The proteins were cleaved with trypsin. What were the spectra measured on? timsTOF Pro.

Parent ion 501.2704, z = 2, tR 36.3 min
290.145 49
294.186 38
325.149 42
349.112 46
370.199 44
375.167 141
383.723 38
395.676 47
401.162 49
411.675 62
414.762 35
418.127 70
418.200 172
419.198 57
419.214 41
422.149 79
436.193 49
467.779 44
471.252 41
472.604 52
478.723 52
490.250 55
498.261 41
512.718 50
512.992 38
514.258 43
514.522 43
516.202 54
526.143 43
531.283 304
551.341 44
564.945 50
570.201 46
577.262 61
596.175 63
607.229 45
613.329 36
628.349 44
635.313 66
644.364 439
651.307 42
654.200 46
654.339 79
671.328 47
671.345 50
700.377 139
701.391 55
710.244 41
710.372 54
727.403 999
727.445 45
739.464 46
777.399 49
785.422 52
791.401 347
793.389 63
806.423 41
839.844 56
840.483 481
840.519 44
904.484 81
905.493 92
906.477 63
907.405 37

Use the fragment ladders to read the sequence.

Precursor (2+) at m/z 501.2704: neutral mass 1000.526 Da.

y series read C-terminus first; origin at water plus a proton (19.018):
y2 290.145: +271.127 = a gap, perhaps D + R
y3 418.200: +128.055 = Q
y4 531.283: +113.083 = L/I
y5 644.364: +113.081 = L/I
y6 791.401: +147.037 = M(+15.99)
y7 904.484: +113.083 = L/I
From: last y ion; to: whole peptide (MH+); difference: 97.05 = P

Result: PLM(+15.99)LLQ{271.127}, incomplete where a mass is shown. L is written for L/I.

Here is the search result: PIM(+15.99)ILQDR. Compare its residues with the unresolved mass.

271.127 = DR (calculated 271.128)
Peptide mass: 1000.538 Da (calculated).

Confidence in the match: very strong
Peaks accounted for: y6-CH4SO = 727.403, y7-CH4SO = 840.483, y5 = 644.364, y6 = 791.401, y4 = 531.283, y3 = 418.200, y7 13C = 905.493, y7 = 904.484, y2 = 290.145, y4-NH3 = 514.258